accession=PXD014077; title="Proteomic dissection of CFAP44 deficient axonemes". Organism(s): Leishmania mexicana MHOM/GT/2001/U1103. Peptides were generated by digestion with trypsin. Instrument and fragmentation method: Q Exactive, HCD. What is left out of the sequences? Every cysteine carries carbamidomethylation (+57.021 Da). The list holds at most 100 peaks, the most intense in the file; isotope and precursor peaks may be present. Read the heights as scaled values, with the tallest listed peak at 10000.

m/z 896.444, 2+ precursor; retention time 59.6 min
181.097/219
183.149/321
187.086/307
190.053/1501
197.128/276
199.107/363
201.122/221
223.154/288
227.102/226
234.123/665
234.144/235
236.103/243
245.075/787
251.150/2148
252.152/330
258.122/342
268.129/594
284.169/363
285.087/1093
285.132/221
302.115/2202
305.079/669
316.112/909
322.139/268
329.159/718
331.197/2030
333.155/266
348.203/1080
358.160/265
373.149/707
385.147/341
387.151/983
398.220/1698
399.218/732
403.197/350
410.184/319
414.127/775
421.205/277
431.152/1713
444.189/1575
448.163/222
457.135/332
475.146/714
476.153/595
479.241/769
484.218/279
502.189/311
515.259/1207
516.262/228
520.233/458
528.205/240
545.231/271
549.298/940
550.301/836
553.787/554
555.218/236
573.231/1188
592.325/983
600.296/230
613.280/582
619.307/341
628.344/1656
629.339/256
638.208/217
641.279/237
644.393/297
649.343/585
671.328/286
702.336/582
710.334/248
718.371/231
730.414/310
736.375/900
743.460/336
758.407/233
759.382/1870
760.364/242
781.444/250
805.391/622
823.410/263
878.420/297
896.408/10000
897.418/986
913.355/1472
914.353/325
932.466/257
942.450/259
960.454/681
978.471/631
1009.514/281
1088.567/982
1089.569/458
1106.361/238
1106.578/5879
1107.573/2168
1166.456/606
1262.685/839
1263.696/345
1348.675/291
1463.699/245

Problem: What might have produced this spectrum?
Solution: AAWDEIPLHMLGSSHK (near certain)

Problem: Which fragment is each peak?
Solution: y2 = 284.17, y5 = 515.26, y6 = 628.34, y7 = 759.38, y9 = 1009.51, y10 = 1106.58, y10++ = 553.79, b3 = 329.16, b4 = 444.19, b5 = 573.23, y8-H2O = 878.42, y10-H2O = 1088.57, b5-H2O = 555.22, b13-H2O++ = 702.34, int. PLH = 348.20, int. DEI = 358.16, int. AWD = 373.15, int. PLHM = 479.24, int. PLHML = 592.33, y5 M+1 = 516.26, y10-H2O M+1 = 1089.57, y10 M+1 = 1107.57